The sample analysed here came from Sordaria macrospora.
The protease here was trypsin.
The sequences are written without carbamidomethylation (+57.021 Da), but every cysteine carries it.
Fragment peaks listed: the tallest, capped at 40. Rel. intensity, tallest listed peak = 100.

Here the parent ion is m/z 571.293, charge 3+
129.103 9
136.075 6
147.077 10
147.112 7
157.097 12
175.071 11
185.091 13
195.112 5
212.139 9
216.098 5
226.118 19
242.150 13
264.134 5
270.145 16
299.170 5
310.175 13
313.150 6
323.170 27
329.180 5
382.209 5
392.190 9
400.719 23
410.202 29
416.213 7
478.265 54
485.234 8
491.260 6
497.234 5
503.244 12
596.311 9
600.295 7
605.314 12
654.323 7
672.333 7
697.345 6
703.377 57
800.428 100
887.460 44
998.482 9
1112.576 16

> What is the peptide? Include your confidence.
  SSLQSPPQSPPQPAYK, almost certain

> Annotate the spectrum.
800.428 = y7 | 703.377 = y6 | 478.265 = y4 | 887.460 = y8 | 410.202 = int QSPP | 323.170 = int PPQ | 400.719 = y7++ | 226.118 = int PQ | 270.145 = b3-H2O | 1112.576 = y10 | 242.150 = int LQ | 185.091 = int SP | 310.175 = y2 | 605.314 = y11++ | 157.097 = int SP-CO | 503.244 = b5 | 175.071 = b2 | 147.077 = a2 | 596.311 = y11-H2O++ | 998.482 = y9-NH3 | 129.103 = y1-H2O | 485.234 = b5-H2O | 654.323 = int PPQPAY | 600.295 = b6 | 147.112 = y1 | 416.213 = b4 | 697.345 = b7 | 313.150 = int QSP | 136.075 = Imm-Y | 491.260 = int PPQPA | 216.098 = int QS | 329.180 = int SLQ | 195.112 = int PP

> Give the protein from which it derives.
BTB domain-containing protein (SMACR_07310, A0A8S8ZHR1), residues 897 to 912.

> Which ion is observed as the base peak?
m/z 800.428 = y7; the last 7 residues (PPQPAYK), charge 1+.

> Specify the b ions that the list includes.
b2, b4, b5, b6 and b7.